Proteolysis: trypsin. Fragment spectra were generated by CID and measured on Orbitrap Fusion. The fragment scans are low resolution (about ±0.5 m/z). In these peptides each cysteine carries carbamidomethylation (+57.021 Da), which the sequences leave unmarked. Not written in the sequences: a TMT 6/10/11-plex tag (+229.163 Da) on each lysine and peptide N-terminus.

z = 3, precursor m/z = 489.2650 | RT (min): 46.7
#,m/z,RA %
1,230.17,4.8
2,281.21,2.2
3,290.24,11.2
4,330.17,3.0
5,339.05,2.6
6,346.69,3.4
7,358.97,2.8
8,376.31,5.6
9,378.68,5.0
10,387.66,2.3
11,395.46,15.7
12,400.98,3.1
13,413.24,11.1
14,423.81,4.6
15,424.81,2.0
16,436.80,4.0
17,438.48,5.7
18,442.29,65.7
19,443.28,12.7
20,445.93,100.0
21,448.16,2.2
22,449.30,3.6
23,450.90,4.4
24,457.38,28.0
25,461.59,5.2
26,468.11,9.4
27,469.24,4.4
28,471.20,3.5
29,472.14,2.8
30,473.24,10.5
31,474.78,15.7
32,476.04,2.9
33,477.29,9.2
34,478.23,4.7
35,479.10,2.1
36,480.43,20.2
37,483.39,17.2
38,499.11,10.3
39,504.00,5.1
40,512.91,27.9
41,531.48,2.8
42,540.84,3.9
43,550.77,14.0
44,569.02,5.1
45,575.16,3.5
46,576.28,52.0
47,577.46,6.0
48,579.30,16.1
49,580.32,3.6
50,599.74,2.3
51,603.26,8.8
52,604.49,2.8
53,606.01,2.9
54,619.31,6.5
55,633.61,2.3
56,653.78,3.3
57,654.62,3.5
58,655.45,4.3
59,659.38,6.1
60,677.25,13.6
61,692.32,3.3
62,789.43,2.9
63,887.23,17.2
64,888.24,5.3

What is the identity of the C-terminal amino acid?
That is arginine (R).

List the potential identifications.
1) ACDTPLHPLGR, firm, 99%

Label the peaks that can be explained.
445.93,y8^2
442.29,y4
576.28,b3
512.91,b7^2
483.39,precursor-H2O^3
579.30,y5
395.46,y7^2
677.25,b4
443.28,y4 M+1
290.24,y5^2
577.46,b3 M+1
580.32,y5 M+1
346.69,y6^2
692.32,y6
789.43,y7
387.66,b5^2

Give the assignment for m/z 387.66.
m/z 387.66 = b5^2; the first 5 residues (ACDTP), charge 2+.

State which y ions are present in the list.
y4, y5, y6, y7 and y8.

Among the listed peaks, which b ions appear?
b3, b4, b5 and b7.